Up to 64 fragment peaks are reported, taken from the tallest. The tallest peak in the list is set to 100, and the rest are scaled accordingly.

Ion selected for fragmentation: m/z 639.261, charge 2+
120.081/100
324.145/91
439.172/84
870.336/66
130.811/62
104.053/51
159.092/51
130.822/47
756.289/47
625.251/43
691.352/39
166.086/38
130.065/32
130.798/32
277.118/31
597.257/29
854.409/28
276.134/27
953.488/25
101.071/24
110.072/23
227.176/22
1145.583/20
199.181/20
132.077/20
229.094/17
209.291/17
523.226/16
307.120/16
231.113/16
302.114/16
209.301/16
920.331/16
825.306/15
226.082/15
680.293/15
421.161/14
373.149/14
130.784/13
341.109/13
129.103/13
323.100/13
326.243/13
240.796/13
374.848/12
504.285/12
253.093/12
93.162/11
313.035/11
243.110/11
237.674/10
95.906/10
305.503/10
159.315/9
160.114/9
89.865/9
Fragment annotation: {"y1 +F": 166.086, "b2 +WH": 324.145, "b3 +D": 439.172, "b4 +W": 625.251, "b5 +M": 756.289, "b6 +N": 870.336, "y2-H2O": 276.134, "y2-NH3": 277.118, "b3-H2O": 421.161, "a4": 597.257, "internal NN": 229.094, "internal NQ": 243.110, "internal HD": 253.093, "internal DW": 302.114, "Imm-Q": 101.071, "Imm-M": 104.053, "Imm-H": 110.072, "Imm-F": 120.081, "Imm-W": 159.092}
Match: WHDWMNNQF, probability 99%
Modified residues: none | Molecular formula: C59H72N16O15S | Monoisotopic mass: 1276.5084 Da | Intensity explained: 53% | Cleavages seen: 6 of 8 | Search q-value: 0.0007 | Source protein: Deoxycytidine kinase (DCK, P27707) | Order not shown by the fragments: W1-H2, N7-Q8

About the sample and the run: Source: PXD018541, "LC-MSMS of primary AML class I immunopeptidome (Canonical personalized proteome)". The sample was prepared from Homo sapiens. Sample details: material: leukemic blasts; clinical group: acute myeloid leukemia; extract: MHC class I peptides. Was there a digestion step? No, the peptides were measured without protease treatment. Acquisition instrument: Q Exactive HF.